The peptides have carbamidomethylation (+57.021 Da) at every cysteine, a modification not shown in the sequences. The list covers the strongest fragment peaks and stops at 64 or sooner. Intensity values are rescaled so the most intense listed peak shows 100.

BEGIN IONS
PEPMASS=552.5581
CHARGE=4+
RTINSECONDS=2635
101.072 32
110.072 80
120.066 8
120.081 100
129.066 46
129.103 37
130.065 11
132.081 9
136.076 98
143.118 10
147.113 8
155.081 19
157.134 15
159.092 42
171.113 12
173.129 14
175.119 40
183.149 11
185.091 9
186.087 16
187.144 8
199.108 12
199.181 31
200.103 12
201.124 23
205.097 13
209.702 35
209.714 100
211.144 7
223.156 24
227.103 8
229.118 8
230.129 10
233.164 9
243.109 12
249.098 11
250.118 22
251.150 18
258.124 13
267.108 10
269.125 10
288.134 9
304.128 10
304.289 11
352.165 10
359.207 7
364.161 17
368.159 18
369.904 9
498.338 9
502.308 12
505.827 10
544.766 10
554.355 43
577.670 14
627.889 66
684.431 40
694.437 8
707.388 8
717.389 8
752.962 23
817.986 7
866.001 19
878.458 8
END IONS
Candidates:
1. AGANYPEHIFPSLVGRPILR (firm)
PTMs: none
Chemical formula: C102H159N29O26
Theoretical neutral mass: 2206.2011 Da
Share of listed intensity explained: 61%
Cleavages seen: 10 of 19
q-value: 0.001
Precursor neutral mass: 2206.203 Da
Order not fixed by the main ion series: A1-G2, N4-Y5, P6-E7, S12-R16, P17-L19
Peak annotations:
101.072 a2
110.072 imm H
120.081 imm F
129.066 b2
136.076 imm Y
173.129 SL-CO internal
175.119 y1
183.149 PI-CO internal
185.091 PS internal
186.087 AN internal
199.108 PE-CO internal
200.103 b3
201.124 SL internal
211.144 PI internal
223.156 HI-CO internal
227.103 PE internal
243.109 GAN internal
249.098 EH-H2O internal
251.150 HI internal
267.108 EH internal
364.161 PEH internal
369.904 y10(3+)
498.338 y4
502.308 y13(3+)
505.827 y9(2+)
554.355 y10(2+)
577.670 y15(3+)
627.889 y11(2+)
684.431 y12(2+)
694.437 y6-NH3
752.962 y13(2+)
866.001 y15(2+)

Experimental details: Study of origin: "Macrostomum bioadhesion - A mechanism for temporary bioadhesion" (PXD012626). Species of origin: Macrostomum lignano. The sample: strain: DV1. Peptides were produced with trypsin as the protease. Acquisition details: instrument Q Exactive, fragmentation HCD.